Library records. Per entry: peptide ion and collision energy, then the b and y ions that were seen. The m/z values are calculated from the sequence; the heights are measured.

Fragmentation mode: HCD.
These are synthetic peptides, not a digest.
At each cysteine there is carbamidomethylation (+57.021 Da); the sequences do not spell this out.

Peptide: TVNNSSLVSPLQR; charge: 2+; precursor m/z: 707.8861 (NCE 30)
	175.12 : 184 y1
	201.12 : 236 b2
	303.18 : 39 y2
	315.17 : 101 b3
	416.26 : 14 y3
	429.21 : 49 b4
	513.31 : 408 y4
	516.24 : 88 b5
	600.35 : 1000 y5
	603.27 : 19 b6
	699.41 : 769 y6
	812.50 : 560 y7
	899.53 : 588 y8
	986.56 : 373 y9
	1100.61 : 231 y10
	1214.65 : 348 y11

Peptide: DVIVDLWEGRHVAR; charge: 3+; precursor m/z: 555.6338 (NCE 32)
	175.12 : 106 y1
	215.10 : 260 b2
	246.16 : 10 y2
	328.19 : 119 b3
	345.22 : 13 y3
	348.21 : 56 y6^2+
	412.73 : 20 y7^2+
	427.26 : 6 b4
	482.28 : 33 y4
	505.77 : 92 y8^2+
	542.28 : 8 b5
	562.31 : 412 y9^2+
	619.82 : 618 y10^2+
	660.84 : 44 b11^2+
	669.36 : 940 y11^2+
	695.41 : 17 y6
	725.90 : 1000 y12^2+
	824.45 : 8 y7
	1010.53 : 6 y8

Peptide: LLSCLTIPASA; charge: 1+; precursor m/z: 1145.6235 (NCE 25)
	345.18 : 322 y4
	458.26 : 131 y5
	474.24 : 147 b4
	559.31 : 97 y6
	587.32 : 199 b5
	688.37 : 1000 b6
	801.45 : 890 b7
	898.51 : 21 b8
	969.54 : 59 b9
	1056.58 : 34 b10

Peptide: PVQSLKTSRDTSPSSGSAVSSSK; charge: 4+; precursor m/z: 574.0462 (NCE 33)
	147.11 : 144 y1
	161.09 : 26 y3^2+
	197.13 : 254 b2
	234.14 : 179 y2
	254.14 : 60 y5^2+
	289.66 : 40 y6^2+
	321.18 : 221 y3
	325.19 : 245 b3
	333.18 : 51 y7^2+
	408.21 : 958 y4
	412.22 : 103 b4
	434.23 : 78 b12^3+
	466.58 : 102 b13^3+
	495.59 : 138 b14^3+
	497.25 : 160 y11^2+
	507.28 : 858 y5
	525.30 : 31 b5
	543.61 : 47 b16^3+
	572.62 : 54 b17^3+
	578.31 : 684 y6
	590.29 : 38 y18^3+
	607.33 : 60 b11^2+
	629.33 : 56 b19^3+
	650.85 : 1000 b12^2+
	665.35 : 424 y7
	699.37 : 36 b13^2+
	699.69 : 52 y21^3+
	722.37 : 542 y8
	742.89 : 359 b14^2+
	786.40 : 128 b15^2+
	809.40 : 438 y9
	814.92 : 247 b16^2+
	820.89 : 44 y17^2+
	858.43 : 169 b17^2+
	884.94 : 109 y18^2+
	893.95 : 117 b18^2+
	896.43 : 194 y10